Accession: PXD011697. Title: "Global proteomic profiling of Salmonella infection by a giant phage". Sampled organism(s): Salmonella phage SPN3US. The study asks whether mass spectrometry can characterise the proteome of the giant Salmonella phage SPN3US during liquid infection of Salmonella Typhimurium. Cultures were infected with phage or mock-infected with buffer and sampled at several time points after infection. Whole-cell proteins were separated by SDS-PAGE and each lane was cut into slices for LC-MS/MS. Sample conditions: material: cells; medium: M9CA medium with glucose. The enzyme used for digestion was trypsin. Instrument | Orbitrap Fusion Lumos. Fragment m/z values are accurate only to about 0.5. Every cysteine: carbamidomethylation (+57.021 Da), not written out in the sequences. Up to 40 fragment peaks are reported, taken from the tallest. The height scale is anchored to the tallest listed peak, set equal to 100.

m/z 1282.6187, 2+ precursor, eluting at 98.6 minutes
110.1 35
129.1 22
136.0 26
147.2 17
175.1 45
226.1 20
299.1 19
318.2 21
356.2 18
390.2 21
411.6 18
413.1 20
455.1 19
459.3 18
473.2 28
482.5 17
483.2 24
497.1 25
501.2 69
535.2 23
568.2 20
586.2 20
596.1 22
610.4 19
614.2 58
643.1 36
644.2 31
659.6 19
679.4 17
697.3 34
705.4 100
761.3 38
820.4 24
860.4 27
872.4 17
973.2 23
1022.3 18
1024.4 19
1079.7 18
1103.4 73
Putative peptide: ESFHLM(+15.99)VLDLM(+15.99)LPGEDGLSICR
Certainty: 0.90
Modifications: oxidation on M6 and oxidation on M11; Chemical formula: C110H178N28O36S3; Error: +4.2 ppm; Bonds covered: 9 of 21; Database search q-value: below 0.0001
Matched peaks: 110.1 H immonium, 175.1 y(1), 473.2 a(4), 483.2 b(4)-H2O, 501.2 b(4), 535.2 y(4), 586.2 a(5), 596.1 b(5)-H2O, 614.2 b(5), 705.4 y(6), 761.3 b(6), 820.4 y(7), 860.4 b(7), 1103.4 y(10)